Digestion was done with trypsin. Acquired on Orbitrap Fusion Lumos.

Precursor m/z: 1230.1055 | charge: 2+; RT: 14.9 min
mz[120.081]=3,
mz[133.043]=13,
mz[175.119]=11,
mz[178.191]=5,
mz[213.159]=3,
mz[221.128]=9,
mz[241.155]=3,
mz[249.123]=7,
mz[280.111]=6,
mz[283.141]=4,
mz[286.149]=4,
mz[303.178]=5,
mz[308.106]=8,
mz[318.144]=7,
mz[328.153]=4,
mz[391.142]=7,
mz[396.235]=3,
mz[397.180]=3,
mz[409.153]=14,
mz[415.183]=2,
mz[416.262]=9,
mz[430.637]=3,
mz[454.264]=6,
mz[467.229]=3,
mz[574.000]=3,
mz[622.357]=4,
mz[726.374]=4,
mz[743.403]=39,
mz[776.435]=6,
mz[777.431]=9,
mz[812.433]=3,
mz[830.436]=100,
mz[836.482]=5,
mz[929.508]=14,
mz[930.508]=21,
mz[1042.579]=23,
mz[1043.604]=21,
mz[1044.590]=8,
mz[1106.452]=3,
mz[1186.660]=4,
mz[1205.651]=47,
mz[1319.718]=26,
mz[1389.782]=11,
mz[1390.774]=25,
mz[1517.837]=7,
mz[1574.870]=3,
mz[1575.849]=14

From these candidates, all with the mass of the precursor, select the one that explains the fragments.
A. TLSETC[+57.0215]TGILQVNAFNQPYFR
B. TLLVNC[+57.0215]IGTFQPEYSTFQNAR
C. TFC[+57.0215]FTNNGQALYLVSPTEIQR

Option C: TFC[+57.0215]FTNNGQALYLVSPTEIQR. Matched ions (b and y): 1 for A, 1 for B and 13 for C.

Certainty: very high
Ion assignments: 175.119 (y1+); 303.178 (y2+); 416.262 (y3+); 743.403 (y6+); 830.436 (y7+); 929.508 (y8+); 1042.579 (y9+); 1205.651 (y10+); 1389.782 (y12+); 1517.837 (y13+); 1574.870 (y14+); 249.123 (b2+); 409.153 (b3+); 286.149 (y2-NH3+); 726.374 (y6-NH3+); 812.433 (y7-H2O+); 391.142 (b3-H2O+); 221.128 (a2+); 213.159 (int. LV); 280.111 (int. FC[+57.0215]-CO); 308.106 (int. FC[+57.0215]); 328.153 (int. PTE); 415.183 (int. SPTE); 120.081 (immonium F); 133.043 (immonium C(cam))